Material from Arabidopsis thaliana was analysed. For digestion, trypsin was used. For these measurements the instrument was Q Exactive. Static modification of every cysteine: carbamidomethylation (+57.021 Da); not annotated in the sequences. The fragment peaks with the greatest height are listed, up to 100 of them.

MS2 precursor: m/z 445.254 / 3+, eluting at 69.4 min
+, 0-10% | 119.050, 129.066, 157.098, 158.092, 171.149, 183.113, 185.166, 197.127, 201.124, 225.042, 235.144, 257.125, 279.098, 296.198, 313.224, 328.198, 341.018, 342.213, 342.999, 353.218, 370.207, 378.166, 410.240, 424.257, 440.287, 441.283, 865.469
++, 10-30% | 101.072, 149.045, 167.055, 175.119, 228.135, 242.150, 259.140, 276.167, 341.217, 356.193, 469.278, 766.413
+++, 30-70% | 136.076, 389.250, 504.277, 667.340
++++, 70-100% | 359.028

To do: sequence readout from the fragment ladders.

For the precursor at m/z 445.254 in charge state 3+, the neutral mass is 1332.740 Da.

y series, C-terminal end first, starting from the mass of water plus a proton (19.018):
y1 175.119: +156.101 = R
y2 276.167: +101.048 = T
y3 389.250: +113.083 = L/I
y4 504.277: +115.027 = D
y5 667.340: +163.063 = Y
y6 766.413: +99.073 = V
Spacing between the final y ion and MH+: 567.33 = a gap of unknown composition

b ions in order from the N-terminus, measured from a proton (1.007):
b(n) 129.066: +128.059 = maybe Q, or A + G; order not shown
b(n) 228.135: +99.069 = V
b(n) 356.193: +128.058 = maybe Q, or A + G; order not shown
b(n) 469.278: +113.085 = L/I

The complement of y 766.413 lies 99.06 from b 469.278: V

These singly charged ions give only part of the sequence: [128.059 Da]V[128.058 Da]LVVYDLTR. I and L are not distinguished.

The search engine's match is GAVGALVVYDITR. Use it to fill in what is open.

- GA: calculated 128.059, observed 128.059
- GA: calculated 128.059, observed 128.058
The peptide's calculated mass is 1332.740 Da.

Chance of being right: 99%
Fragment annotation:
mz,ion
101.072,a2
129.066,b2
136.076,Imm-Y
157.098,int. VG
158.092,y1-17
175.119,y1
228.135,b3
242.150,int. GAL
259.140,y2-17
276.167,y2
279.098,int. YD
328.198,a5
341.217,int. VGAL
356.193,b5
378.166,int. VYD
389.250,y3
441.283,a6
469.278,b6
504.277,y4
667.340,y5
766.413,y6